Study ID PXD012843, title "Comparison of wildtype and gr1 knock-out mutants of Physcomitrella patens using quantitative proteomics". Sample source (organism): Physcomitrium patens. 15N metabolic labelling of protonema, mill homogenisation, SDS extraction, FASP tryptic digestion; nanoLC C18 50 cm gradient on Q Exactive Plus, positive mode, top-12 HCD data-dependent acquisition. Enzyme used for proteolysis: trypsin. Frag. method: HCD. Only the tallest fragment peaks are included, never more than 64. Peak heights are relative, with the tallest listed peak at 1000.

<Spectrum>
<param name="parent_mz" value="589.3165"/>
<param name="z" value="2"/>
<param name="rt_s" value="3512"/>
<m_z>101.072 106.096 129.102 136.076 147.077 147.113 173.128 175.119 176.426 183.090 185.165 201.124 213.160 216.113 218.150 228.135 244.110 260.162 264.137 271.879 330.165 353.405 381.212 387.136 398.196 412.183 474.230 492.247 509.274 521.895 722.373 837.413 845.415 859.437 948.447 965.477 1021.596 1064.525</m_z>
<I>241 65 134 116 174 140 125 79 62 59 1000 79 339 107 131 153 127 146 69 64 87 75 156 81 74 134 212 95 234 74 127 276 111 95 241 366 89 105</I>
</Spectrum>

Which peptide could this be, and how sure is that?
* IVQDNVQYAK (confidence 99%)

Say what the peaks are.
{"imm(Q)": 101.072, "y1-H2O": 129.102, "imm(Y)": 136.076, "y1": 147.113, "a2": 185.165, "y2-NH3": 201.124, "b2": 213.160, "y2": 218.150, "internal-VQ": 228.135, "y3": 381.212, "y8-H2O++": 474.230, "y4-NH3": 492.247, "y4": 509.274, "y6": 722.373, "y7": 837.413, "y8-NH3": 948.447, "y8": 965.477, "y9": 1064.525}

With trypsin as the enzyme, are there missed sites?
There are none.